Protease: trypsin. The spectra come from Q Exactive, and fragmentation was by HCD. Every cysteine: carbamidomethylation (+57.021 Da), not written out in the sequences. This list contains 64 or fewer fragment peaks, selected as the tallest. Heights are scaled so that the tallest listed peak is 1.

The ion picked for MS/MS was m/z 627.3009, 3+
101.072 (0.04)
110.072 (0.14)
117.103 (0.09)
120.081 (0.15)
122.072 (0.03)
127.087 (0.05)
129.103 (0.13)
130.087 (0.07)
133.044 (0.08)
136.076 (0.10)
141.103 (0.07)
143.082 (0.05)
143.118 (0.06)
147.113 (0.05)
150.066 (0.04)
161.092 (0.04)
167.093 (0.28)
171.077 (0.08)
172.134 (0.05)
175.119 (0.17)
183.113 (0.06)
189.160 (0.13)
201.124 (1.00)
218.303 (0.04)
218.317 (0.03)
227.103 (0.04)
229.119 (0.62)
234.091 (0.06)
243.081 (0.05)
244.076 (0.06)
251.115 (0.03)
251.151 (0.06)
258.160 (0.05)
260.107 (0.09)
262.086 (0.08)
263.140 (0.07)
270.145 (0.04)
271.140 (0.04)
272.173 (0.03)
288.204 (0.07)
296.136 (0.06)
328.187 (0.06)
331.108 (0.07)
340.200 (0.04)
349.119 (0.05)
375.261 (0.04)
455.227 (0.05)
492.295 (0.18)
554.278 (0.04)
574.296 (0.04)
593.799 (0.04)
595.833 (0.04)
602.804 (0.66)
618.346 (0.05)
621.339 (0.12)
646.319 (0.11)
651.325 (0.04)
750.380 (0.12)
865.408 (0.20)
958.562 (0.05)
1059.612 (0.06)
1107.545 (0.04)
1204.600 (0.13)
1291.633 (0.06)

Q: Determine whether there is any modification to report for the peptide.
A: Yes (a diglycine remnant of ubiquitin on K8).

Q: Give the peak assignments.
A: 175.12 -> y(1), 288.20 -> y(2), 492.30 -> y(4), 621.34 -> y(5), 750.38 -> y(6), 865.41 -> y(7), 1107.55 -> y(8), 554.28 -> y(8)^2, 1204.60 -> y(9), 602.80 -> y(9)^2, 1291.63 -> y(10), 646.32 -> y(10)^2, 229.12 -> b(2), 328.19 -> b(3), 593.80 -> y(9)-18^2, 201.12 -> a(2), 234.09 -> internal-CT-28, 244.08 -> internal-CT-18, 260.11 -> internal-VC, 262.09 -> internal-CT, 331.11 -> internal-CTS-18, 340.20 -> internal-PK[GG], 349.12 -> internal-CTS, 455.23 -> internal-PK[GG]D, 120.08 -> F immonium, 133.04 -> C(cam) immonium

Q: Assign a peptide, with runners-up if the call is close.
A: DLVCTSPK[GG]DEEGFLR (confidence 0.99)